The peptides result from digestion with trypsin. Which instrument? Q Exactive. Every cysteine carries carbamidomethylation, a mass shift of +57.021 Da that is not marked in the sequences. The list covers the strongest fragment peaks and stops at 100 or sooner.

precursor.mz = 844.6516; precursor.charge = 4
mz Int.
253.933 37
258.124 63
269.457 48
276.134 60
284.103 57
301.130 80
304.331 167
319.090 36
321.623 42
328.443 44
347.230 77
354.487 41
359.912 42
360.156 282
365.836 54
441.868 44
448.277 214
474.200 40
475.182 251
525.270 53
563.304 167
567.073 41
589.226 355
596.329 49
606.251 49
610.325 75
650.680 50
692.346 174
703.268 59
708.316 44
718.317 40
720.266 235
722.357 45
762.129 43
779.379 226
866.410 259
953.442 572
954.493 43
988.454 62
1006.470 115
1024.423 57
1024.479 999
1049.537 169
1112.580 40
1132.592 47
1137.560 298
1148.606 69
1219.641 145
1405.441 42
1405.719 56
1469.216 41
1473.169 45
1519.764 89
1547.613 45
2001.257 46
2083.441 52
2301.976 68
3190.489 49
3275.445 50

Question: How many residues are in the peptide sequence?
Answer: Number of residues: 31.

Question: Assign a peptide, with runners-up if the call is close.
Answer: VGGHKQDVLDVAWNPFDDNMIASSSEDTTVK
Match probability: 99%

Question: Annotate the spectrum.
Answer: 258.12 (int AW), 301.13 (int WN), 347.23 (y3), 360.16 (int PFD), 448.28 (y4), 474.20 (int NPFD), 475.18 (int PFDD), 525.27 (b10^2), 563.30 (y5), 589.23 (int PFDDN), 610.33 (b12^2), 692.35 (y6), 720.27 (int PFDDNM), 722.36 (b7), 779.38 (y7), 866.41 (y8), 953.44 (y9), 1006.47 (y10-H2O), 1024.48 (y10), 1049.54 (b10), 1137.56 (y11), 1148.61 (b11), 1219.64 (b12), 1405.72 (b13), 1519.76 (b14)

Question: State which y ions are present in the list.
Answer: y3, y4, y5, y6, y7, y8, y9, y10 and y11.

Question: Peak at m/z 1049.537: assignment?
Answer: mz=1049.537; ion=b10; description=the first 10 residues (VGGHKQDVLD), charge 1+

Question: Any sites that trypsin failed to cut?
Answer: The number of missed sites is 1: after K5.